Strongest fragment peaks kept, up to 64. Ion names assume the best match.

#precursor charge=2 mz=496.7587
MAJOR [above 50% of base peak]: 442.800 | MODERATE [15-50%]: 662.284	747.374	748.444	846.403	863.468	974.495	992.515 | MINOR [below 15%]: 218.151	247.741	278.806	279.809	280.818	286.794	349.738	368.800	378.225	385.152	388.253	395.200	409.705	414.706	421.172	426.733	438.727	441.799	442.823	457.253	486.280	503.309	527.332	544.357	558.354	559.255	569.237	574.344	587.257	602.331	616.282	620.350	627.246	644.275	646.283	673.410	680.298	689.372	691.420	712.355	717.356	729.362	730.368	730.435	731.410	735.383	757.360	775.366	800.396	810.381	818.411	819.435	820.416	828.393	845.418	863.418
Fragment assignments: y2 218.151, y4 388.253, y5 544.357, y6 691.420, y7 748.444, y8 863.468, b6 662.284, b7 775.366, b8 846.403, y5-NH3 527.332, y7-NH3 731.410, b5-H2O 587.257, b6-H2O 644.275, b7-H2O 757.360, b8-H2O 828.393, b8-H2O++ 414.706, a7 747.374, a8 818.411, p 992.515
First choice: EDGFRGLAK [99%]
Modified residues: none
Molecular formula: C43H69N13O14
Monoisotopic mass: 991.5087 Da
Precursor error: -5.9 ppm
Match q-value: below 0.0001
Source protein: Solute carrier family 25 member 3 (SLC25A3, P12234)
Residues: 113-121
Organism: Bos taurus
Neutral mass: 991.503 Da
Residues whose order the peaks leave open: none

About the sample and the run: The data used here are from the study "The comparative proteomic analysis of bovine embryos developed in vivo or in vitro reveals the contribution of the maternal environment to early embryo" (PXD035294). The sample was obtained from Bos taurus. Recorded for this sample: material: pool of 4 embryos; time: blastocyst. Digested with trypsin. Source instrument: timsTOF.